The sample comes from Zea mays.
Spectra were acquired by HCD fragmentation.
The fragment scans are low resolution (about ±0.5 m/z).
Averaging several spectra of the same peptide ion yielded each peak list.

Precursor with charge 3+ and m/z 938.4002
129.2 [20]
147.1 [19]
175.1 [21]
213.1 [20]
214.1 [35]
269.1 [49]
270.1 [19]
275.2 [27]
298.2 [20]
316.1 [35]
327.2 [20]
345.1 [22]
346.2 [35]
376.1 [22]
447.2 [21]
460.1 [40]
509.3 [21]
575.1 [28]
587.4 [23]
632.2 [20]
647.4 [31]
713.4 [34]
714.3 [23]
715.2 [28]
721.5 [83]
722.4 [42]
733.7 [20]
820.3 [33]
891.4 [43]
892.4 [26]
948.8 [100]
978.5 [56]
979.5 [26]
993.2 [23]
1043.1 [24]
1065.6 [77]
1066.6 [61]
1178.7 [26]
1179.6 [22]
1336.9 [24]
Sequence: SGSMDGDTS(+79.97)PFEGESALSSGLPDYAKK
Assignment confidence: 65%
Competing matches: SGS(+79.97)MDGDTSPFEGESALSSGLPDYAKK (confidence 15%)
Positional isomers that this scan does not fully resolve.
Annotation (best match): 129.2 y1-H2O, 147.1 y1, 214.1 b3-H2O, 275.2 y2, 345.1 b4-H2O, 346.2 y3, 376.1 b8²⁺, 460.1 b5-H2O or b9²⁺, 509.3 y4, 632.2 b7-H2O, 721.5 y6, 722.4 y6+i, 733.7 y14²⁺ or b15-H3PO4²⁺, 820.3 b9-H3PO4, 891.4 y8, 892.4 y8+i, 948.8 y18²⁺, 978.5 y9, 979.5 y9+i, 1065.6 y10, 1066.6 y10+i, 1178.7 y11, 1179.6 y11+i